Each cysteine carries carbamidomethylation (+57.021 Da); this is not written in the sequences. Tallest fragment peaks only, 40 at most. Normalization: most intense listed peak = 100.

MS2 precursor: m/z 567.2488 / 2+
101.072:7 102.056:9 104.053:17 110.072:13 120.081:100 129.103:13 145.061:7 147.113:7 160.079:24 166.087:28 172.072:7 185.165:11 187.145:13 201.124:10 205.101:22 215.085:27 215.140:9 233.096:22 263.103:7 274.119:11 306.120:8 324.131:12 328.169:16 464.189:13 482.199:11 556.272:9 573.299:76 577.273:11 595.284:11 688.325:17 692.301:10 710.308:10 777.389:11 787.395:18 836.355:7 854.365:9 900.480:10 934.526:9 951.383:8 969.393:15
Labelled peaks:
m/z 120.081: imm F
m/z 166.087: y1
m/z 110.072: imm H
m/z 464.189: b5-18
m/z 187.145: internal TI-28
m/z 324.131: b3
m/z 577.273: b6-18
m/z 482.199: b5
m/z 595.284: b6
m/z 710.308: b7
m/z 692.301: b7-18
m/z 854.365: b9
m/z 102.056: a1
m/z 215.140: internal TI
m/z 306.120: b3-18
m/z 951.383: b10-17
m/z 172.072: internal GN
m/z 263.103: y2-17
m/z 145.061: internal SG
m/z 836.355: b9-18
ID: EGHGTIDSGNF
ID confidence: high, 99%
Modified residues: none; Monoisotopic mass: 1132.4785 Da; Explained intensity: 46%; Cleavages seen: 6 of 10; From protein: Myosin-2 essential light chain-like (LOC116306524, A0A6P8J4P7); Residues: 94-104; Precursor neutral mass: 1132.483 Da; Cleavage: one end was not made by the enzyme

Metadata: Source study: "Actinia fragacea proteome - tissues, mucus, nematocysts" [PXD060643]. The origin of the sample is Actinia fragacea. Sample details: extract: SDT buffer protein extract, trypsin digest. The peptides come from proteins digested with trypsin. Fragmentation was carried out by HCD, with Q Exactive HF as the instrument.